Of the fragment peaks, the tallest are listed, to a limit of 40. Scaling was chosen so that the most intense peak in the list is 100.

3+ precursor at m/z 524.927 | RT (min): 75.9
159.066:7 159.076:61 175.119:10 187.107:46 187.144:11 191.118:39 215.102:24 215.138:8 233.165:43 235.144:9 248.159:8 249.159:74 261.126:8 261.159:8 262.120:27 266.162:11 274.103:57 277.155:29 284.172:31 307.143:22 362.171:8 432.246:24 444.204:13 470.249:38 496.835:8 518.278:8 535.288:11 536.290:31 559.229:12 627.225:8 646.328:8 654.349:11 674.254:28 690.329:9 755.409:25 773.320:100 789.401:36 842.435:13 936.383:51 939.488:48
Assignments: 284.172 = y2 +HK, 654.349 = y6, 755.409 = y7 +T, 842.435 = y8 +S, 939.488 = y9 +P, 470.249 = y9²⁺, 159.076 = b2 +SA, 274.103 = b3 +D, 266.162 = y2-H2O, 362.171 = internal DVF
Likeliest peptide: SADVFNPSTGEAIHK (0.99)
Molecular formula: C68H105N19O24
Calculated monoisotopic mass: 1571.7580 Da
Bond coverage: 7 of 14
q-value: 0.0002
Residues the ladder does not order: S1-A2, V4-N6, G10-I13, H14-K15

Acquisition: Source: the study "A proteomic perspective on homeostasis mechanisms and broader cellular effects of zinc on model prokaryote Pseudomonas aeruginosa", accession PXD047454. Taxon: Pseudomonas aeruginosa PAO1. Sample details: material: cells; medium: M9 minimal medium; time: 16 h (mid-log phase). The proteins had been digested by trypsin. Spectra from Q Exactive.